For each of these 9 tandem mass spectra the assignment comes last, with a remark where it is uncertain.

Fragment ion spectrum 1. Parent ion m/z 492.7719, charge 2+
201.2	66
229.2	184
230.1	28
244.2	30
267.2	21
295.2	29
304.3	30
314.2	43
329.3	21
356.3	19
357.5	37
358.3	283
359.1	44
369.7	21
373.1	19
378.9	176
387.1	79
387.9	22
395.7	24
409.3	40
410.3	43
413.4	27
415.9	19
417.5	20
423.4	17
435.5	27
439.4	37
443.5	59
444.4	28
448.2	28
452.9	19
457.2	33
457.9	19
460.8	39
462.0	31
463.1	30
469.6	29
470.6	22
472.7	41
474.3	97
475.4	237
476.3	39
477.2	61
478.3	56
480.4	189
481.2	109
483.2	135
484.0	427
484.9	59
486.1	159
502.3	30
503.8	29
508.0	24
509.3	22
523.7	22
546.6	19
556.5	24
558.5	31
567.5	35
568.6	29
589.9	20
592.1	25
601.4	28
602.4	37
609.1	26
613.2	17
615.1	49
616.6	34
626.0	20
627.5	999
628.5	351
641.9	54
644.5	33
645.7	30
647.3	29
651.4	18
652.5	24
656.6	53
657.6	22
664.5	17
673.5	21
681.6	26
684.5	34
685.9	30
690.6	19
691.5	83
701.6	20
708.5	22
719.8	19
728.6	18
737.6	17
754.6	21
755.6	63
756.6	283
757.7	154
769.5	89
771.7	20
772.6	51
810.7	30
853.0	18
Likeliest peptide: DLEPLLER [45%]; alternatively anything else [55%]
Peak annotations:
304.3  y2
627.5  y5
756.6  y6
378.9  y6++
229.2  b2
358.3  b3
681.6  b6
810.7  b7
201.2  a2
484.0  p-H2O++
628.5  y5 M+1
757.7  y6 M+1

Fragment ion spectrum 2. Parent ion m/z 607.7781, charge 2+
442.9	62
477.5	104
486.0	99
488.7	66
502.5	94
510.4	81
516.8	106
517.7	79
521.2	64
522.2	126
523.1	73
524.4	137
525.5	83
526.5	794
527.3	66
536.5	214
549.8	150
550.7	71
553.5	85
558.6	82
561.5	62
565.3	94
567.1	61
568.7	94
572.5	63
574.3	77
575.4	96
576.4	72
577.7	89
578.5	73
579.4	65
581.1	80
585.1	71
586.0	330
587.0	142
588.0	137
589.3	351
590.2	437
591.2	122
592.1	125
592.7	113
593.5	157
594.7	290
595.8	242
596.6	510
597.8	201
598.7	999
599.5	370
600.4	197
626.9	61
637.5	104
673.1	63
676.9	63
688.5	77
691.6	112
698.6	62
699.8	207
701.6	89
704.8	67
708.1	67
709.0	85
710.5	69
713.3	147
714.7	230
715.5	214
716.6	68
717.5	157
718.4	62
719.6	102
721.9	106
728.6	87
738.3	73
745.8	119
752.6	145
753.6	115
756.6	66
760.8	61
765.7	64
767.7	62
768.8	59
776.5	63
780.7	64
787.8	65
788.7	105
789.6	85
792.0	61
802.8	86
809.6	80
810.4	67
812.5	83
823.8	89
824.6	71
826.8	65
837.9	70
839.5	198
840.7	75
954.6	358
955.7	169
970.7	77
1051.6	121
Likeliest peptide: YPDSDIYWR [70%]; alternatively anything else [30%]
Peak annotations:
524.4  y3
637.5  y4
752.6  y5
839.5  y6
954.6  y7
1051.6  y8
526.5  y8++
578.5  b5
691.6  b6
598.7  p-H2O++
955.7  y7 M+1

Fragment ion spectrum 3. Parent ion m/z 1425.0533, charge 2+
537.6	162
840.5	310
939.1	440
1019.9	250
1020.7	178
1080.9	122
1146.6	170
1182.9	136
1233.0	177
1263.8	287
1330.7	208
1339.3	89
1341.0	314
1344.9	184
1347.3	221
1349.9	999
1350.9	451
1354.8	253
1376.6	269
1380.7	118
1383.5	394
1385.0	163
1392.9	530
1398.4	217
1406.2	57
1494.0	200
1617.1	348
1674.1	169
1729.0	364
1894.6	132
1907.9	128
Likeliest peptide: unassigned

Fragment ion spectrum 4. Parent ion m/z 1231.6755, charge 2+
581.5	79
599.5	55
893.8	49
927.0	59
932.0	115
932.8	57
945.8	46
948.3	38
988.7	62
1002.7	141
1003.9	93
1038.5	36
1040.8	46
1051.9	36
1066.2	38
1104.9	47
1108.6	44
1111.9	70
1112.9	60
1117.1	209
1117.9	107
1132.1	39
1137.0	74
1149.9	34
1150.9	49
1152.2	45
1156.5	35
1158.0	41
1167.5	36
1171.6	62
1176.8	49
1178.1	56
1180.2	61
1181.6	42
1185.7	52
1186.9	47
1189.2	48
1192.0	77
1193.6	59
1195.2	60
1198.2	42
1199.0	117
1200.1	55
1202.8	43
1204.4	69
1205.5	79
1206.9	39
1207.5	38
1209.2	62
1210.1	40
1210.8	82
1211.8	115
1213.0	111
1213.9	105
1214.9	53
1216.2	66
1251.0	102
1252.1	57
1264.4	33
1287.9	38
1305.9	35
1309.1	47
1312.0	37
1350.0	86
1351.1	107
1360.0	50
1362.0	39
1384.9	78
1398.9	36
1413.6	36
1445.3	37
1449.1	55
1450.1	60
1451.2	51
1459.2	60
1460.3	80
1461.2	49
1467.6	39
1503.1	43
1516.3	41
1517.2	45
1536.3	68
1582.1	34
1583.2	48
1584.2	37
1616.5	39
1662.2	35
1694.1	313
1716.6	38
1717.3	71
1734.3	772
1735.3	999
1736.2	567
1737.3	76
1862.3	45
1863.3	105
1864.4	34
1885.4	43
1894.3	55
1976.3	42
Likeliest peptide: unidentified

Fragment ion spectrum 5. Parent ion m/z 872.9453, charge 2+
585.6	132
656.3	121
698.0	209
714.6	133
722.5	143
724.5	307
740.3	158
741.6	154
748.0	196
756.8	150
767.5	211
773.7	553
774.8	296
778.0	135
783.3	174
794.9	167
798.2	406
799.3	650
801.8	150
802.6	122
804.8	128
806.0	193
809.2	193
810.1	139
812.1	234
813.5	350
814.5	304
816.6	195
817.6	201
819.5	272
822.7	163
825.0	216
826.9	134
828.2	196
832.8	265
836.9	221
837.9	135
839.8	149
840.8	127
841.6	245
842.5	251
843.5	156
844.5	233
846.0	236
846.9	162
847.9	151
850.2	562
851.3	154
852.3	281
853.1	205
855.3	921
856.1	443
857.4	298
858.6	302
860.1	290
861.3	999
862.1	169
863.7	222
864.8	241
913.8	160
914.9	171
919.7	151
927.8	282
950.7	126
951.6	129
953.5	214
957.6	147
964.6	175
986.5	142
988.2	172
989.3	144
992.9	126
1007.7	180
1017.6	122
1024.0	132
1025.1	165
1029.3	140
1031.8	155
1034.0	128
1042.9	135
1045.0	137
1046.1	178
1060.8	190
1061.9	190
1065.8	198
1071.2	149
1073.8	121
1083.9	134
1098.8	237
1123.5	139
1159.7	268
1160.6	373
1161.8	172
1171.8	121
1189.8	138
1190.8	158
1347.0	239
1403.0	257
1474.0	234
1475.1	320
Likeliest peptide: LEEALEFAQEELAPR [25%]; alternatively anything else [75%]
Peak annotations:
585.6  y5
714.6  y6
842.5  y7
913.8  y8
1060.8  y9
1189.8  y10
1160.6  b10
1474.0  b13
843.5  y7 M+1

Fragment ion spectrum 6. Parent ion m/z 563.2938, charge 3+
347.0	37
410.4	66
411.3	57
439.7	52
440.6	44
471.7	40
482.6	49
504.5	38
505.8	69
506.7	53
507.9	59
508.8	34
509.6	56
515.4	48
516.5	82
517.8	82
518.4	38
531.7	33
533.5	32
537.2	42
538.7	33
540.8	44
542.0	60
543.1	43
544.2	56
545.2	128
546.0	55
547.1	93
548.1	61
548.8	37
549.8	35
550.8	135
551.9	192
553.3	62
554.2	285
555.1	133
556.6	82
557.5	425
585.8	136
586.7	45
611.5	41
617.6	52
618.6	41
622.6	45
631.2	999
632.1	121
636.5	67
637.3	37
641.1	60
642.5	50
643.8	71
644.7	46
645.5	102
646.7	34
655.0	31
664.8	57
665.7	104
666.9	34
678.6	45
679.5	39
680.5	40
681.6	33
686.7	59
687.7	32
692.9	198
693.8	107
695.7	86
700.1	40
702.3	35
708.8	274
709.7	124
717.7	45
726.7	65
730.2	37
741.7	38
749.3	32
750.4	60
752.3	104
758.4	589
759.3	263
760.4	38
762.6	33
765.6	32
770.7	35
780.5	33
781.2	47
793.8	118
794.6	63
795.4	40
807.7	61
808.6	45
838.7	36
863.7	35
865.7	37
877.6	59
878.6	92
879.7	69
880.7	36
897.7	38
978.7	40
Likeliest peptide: not identified

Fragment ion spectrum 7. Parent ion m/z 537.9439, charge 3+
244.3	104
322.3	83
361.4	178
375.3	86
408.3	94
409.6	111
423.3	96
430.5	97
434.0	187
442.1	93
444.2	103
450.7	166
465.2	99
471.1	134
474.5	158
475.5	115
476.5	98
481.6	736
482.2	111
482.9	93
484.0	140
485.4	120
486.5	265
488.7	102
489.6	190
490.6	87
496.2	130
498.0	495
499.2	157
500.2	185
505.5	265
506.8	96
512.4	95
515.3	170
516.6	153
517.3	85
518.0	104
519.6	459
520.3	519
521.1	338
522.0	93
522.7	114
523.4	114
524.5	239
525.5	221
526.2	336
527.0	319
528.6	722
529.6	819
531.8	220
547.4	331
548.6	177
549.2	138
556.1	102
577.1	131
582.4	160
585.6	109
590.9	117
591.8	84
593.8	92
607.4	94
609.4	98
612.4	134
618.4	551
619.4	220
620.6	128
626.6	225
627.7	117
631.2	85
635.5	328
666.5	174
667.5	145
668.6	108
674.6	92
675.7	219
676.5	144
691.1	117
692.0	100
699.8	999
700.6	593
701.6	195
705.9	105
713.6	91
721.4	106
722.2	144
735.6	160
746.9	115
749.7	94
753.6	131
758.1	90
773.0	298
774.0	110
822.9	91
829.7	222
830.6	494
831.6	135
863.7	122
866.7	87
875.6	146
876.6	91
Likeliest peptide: FLHEPELQADAVSR [60%]; alternatively anything else [40%]
Peak annotations:
361.4  y3
547.4  y5
618.4  y6
430.5  y8++
434.0  b7++
498.0  b8++
590.9  b10++
626.6  b11++
619.4  y6 M+1

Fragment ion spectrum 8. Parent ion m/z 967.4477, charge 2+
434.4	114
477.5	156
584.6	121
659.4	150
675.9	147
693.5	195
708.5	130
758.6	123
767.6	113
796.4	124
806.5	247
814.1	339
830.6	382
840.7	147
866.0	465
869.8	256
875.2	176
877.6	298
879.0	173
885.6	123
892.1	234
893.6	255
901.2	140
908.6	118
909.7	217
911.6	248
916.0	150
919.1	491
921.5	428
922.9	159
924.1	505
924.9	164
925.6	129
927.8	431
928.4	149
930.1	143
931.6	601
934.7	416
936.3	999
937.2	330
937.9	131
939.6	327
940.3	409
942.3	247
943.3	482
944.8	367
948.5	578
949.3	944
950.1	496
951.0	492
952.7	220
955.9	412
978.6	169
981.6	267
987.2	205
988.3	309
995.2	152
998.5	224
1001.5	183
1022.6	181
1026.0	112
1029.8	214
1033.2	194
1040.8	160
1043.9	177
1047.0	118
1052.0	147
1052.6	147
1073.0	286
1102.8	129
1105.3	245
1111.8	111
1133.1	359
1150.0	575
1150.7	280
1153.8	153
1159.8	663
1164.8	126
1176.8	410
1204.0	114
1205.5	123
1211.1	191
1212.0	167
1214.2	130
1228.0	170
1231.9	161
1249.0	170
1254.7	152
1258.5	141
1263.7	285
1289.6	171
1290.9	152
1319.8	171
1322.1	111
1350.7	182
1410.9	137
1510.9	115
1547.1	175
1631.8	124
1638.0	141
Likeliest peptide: no peptide assigned

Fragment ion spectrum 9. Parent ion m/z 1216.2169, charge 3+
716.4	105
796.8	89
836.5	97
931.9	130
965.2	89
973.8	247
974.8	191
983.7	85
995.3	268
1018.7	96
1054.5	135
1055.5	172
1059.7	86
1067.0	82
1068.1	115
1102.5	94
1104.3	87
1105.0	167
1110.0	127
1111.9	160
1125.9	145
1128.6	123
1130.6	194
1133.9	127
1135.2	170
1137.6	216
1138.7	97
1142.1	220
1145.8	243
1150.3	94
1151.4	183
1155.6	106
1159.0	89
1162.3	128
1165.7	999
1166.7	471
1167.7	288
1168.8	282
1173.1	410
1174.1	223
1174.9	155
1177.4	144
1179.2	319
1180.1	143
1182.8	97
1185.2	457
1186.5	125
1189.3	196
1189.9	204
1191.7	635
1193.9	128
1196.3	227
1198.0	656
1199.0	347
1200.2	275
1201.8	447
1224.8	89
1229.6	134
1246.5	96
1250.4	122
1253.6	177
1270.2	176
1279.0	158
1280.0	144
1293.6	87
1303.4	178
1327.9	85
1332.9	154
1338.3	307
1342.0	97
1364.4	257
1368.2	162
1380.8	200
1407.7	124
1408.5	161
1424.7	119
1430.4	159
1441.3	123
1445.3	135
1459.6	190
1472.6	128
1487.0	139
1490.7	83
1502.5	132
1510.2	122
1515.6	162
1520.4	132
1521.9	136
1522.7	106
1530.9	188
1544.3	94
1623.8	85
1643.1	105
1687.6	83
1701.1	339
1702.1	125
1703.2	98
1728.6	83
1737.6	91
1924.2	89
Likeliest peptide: not identified

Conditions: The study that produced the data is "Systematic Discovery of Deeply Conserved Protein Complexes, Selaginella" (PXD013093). Material from Selaginella moellendorffii was analysed. Digestion protease: trypsin. Measurements were performed with Orbitrap Fusion Lumos as the instrument. Low-resolution MS/MS; allow 0.5 m/z on fragment masses.